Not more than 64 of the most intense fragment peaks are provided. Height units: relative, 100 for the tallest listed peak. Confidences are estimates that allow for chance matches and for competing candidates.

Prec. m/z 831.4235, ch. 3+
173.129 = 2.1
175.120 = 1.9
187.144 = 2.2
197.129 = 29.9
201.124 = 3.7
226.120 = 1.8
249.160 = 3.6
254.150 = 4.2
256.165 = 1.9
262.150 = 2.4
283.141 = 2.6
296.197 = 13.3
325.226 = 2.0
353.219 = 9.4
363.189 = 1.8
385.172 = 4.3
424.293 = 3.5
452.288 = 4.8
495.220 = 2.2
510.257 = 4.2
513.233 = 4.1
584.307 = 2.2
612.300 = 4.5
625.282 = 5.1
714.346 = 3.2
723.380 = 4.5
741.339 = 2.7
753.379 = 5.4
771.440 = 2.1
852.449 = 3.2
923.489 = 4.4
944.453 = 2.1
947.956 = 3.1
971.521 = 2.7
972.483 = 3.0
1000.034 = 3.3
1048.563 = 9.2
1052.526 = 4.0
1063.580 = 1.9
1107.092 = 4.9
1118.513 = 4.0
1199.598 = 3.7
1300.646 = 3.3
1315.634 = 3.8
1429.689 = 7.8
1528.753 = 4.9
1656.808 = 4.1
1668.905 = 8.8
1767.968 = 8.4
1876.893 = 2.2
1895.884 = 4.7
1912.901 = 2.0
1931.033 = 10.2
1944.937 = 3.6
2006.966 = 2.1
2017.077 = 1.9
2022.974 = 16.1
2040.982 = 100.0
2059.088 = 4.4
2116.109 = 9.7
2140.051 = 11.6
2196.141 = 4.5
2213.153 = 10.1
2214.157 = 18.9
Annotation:
* 363.19 = y3 +TDK
* 510.26 = y4 +F
* 625.28 = y5 +D
* 753.38 = y6 +K
* 852.45 = y7 +V
* 923.49 = y8 +A
* 1052.53 = y9 +E
* 1199.60 = y10 +F
* 1300.65 = y11 +T
* 1429.69 = y12 +E
* 1528.75 = y13 +V
* 1656.81 = y15 +GA
* 2040.98 = y19
* 2140.05 = y20 +V
* 254.15 = b3 +GVP
* 353.22 = b4 +V
* 452.29 = b5 +V
* 1063.58 = b12
* 2022.97 = y19-H2O
* 325.23 = a4
* 424.29 = a5
* 197.13 = int VP
* 296.20 = int VPV
* 385.17 = int PGTE
* 513.23 = int PGTEGA
Candidates, best first:
* GVPVVPGTEGAVETFEAVKDFTDK 99%
PTMs: none
Chemical formula: C112H174N26O38
Calculated monoisotopic mass: 2491.2482 Da
Precursor mass error: +0.2 ppm
Share of listed intensity explained: 60%
Backbone bonds with an ion: 15 of 23
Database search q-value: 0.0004
From protein: Pyruvate carboxylase (SMACR_05967, A0A8S8ZUM7)
Position in protein: 150-173
Organism: Sordaria macrospora
Specificity: one end was not made by the enzyme

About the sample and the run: The sample analysed here came from Sordaria macrospora. Recorded for this sample: material: mycelium; medium: Sordaria Westergaard's medium with 50 nM biotin and 40 mg/L arginine; time: 4 days growth; treatment: biotin boost 10 µM, 30 min; extract: biotin affinity purification (Strep-Tactin). Digestion of the proteins employed trypsin. Mass spectrometer used: Q Exactive HF. Processing: isotope clusters collapsed and converted to charge 1; other peaks left as measured.